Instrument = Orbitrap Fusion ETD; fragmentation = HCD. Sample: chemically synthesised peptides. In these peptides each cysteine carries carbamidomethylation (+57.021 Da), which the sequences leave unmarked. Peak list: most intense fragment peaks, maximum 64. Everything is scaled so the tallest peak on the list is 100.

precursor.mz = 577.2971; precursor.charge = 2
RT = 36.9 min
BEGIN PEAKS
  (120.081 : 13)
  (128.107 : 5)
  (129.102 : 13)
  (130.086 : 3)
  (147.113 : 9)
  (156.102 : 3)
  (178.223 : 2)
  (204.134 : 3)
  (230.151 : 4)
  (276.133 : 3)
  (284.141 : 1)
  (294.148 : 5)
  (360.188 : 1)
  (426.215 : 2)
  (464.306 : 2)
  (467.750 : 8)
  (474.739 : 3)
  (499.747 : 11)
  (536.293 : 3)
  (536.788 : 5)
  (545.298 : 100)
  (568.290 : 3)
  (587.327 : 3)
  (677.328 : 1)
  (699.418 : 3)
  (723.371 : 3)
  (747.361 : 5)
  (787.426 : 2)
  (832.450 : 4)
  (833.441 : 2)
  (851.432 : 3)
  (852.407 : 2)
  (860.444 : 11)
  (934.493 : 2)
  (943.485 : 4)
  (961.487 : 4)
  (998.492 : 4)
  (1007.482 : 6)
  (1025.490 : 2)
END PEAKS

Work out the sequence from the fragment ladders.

The 2+ precursor at m/z 577.2971 corresponds to a neutral mass of 1152.580 Da.

y ions read from the C-terminal end; the starting point is water plus a proton (19.018):
y1 147.113: +128.095 = K
y2 294.148: +147.035 = M(+15.99)
y ion 723.371: +429.223 = a gap of unknown composition
y ion 851.432: +128.061 = Q
y ion 998.492: +147.060 = F
MH+ exceeds the last y ion by 155.09, corresponding to L/I with the terminal +42.01

b series | from N-terminus | start H+ (1.007):
b1 156.102: +155.095 = L/I with the terminal +42.01
b ion 587.327: +431.225 = a gap of unknown composition
b ion 747.361: +160.034 = C(+57.02)
b ion 860.444: +113.083 = L/I
b ion 1007.482: +147.038 = M(+15.99)
Between the last b ion and the whole peptide (MH+ - H2O): 128.09 = K

Joining the ladders at b 587.327 and y 723.371: 156.10 = R

The peptide matched here is [+42.0106]-LFQRCLM[+15.9949]K; its mass is calculated as 1152.578 Da. The steps do not tell L from I, so the letters chosen there are not shown by the ladders.

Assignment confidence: 90%
Fragment ions:
120.081 → immonium F
128.107 → a1
129.102 → y1-H2O
130.086 → y1-NH3
147.113 → y1
156.102 → b1
230.151 → y2-CH4SO
294.148 → y2
426.215 → y6^2
467.750 → y7-CH4SO^2
499.747 → y7^2
545.298 → p-CH4SO^2
568.290 → p-H2O^2
587.327 → b4
723.371 → y5
747.361 → b5
787.426 → y6-CH4SO
832.450 → a6
851.432 → y6
860.444 → b6
934.493 → y7-CH4SO
943.485 → b7-CH4SO
998.492 → y7
1007.482 → b7